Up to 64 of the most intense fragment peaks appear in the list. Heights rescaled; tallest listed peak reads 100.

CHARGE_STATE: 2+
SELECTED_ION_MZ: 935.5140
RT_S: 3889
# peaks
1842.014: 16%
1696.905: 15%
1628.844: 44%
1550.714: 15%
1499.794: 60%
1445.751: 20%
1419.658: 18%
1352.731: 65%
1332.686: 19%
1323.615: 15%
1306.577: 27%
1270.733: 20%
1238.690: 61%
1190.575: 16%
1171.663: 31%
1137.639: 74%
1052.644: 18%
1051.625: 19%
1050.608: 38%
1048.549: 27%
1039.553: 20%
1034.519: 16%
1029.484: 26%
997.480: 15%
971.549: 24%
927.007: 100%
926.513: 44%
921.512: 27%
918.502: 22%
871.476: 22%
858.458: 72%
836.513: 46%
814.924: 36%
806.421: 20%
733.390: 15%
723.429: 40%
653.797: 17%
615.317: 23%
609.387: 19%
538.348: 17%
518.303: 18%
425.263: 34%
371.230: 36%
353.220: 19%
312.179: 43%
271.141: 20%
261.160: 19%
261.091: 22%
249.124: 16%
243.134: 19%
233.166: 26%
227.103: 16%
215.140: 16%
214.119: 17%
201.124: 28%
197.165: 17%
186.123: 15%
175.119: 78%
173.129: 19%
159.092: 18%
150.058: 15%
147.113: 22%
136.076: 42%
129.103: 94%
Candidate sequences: {"KIEFNTSDVLNALLHR": 0.99}
Chemical formula: C83H136N24O25
Precursor error: +1.4 ppm
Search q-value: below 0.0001
Taxon: Photorhabdus laumondii
Measured neutral mass: 1869.013 Da
Assignments:
175.12	y1
215.14	int. IE-CO
243.13	int. IE
312.18	y2
353.22	b3-H2O
371.23	b3
425.26	y3
518.30	b4
538.35	y4
609.39	y5
615.32	b5-NH3
723.43	y6
733.39	b6
806.42	y14-NH3^2
814.92	y14^2
836.51	y7
871.48	y15^2
926.51	precursor-H2O^2
927.01	precursor-NH3^2
1034.52	b9
1050.61	y9
1051.63	y9 13C
1052.64	y9 13C2
1137.64	y10
1238.69	y11
1332.69	b12
1352.73	y12
1499.79	y13
1628.84	y14

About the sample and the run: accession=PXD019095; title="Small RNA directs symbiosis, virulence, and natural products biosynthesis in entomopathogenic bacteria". The sample material stems from Photorhabdus laumondii. Digestion of the proteins employed trypsin. The instrument used was Q Exactive.